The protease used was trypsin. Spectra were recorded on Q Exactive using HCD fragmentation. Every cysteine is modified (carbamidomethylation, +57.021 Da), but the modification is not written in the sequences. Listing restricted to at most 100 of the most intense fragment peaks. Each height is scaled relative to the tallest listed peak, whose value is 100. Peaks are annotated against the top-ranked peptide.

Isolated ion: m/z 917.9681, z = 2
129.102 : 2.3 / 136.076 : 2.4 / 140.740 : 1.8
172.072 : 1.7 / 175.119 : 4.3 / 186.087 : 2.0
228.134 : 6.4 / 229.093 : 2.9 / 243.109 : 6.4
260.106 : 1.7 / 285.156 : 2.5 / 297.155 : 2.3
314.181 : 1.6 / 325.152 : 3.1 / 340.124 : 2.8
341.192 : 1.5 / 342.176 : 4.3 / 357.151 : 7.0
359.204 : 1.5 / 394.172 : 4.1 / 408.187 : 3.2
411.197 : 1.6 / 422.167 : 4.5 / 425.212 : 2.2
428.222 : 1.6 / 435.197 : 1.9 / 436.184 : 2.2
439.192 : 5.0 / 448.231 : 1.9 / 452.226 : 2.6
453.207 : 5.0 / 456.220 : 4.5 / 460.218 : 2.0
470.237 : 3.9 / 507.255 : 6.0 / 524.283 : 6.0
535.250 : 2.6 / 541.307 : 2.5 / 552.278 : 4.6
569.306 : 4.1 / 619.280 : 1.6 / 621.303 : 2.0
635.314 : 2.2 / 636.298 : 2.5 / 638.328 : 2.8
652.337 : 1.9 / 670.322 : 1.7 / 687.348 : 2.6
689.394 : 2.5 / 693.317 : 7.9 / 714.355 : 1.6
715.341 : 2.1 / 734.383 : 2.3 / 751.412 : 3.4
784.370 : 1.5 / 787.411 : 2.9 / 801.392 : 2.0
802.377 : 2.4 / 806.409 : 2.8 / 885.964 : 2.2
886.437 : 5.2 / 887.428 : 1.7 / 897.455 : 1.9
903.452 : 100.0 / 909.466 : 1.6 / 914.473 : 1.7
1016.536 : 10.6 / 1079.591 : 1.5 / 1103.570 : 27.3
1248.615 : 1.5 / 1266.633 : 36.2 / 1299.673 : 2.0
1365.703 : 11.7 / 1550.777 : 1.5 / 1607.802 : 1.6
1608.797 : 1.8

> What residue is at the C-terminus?
That is arginine (R).

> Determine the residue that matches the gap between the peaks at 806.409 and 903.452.
The residue mass of proline (P) is 97.053, which matches the gap of 97.043.

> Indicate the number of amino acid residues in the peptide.
It contains 17 residues.

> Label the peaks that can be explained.
y1 +R	175.119
y3 +CI	448.231
y5 +GM	636.298
y6 +G	693.317
y7 +L	806.409
y8 +P	903.452
y8^2+	452.226
y9 +I	1016.536
y10 +S	1103.570
y11 +Y	1266.633
y12 +V	1365.703
y14 +GQ	1550.777
y15 +G	1607.802
b2 +LN	228.134
b3 +G	285.156
b4 +G	342.176
b5 +Q	470.237
b6 +V	569.306
y11-H2O	1248.615
b4-NH3	325.152
b5-NH3	453.207
b7-H2O	714.355
b7-NH3	715.341
b8-H2O	801.392
b8-NH3	802.377
b9-H2O	914.473
a4	314.181
a6	541.307
internal NG	172.072
internal GQ	186.087
internal NGG	229.093
internal GGQ	243.109
internal NGGQ	357.151
imm(Y)	136.076
y15 isotope	1608.797

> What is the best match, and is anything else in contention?
#1 LNGGQVYSIPLGGMCIR: secure

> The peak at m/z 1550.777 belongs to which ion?
m/z 1550.777 is y14: the last 14 residues (GQVYSIPLGGMCIR), charge 1+.

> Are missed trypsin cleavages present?
The peptide contains none.

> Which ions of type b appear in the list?
b2, b3, b4, b5 and b6.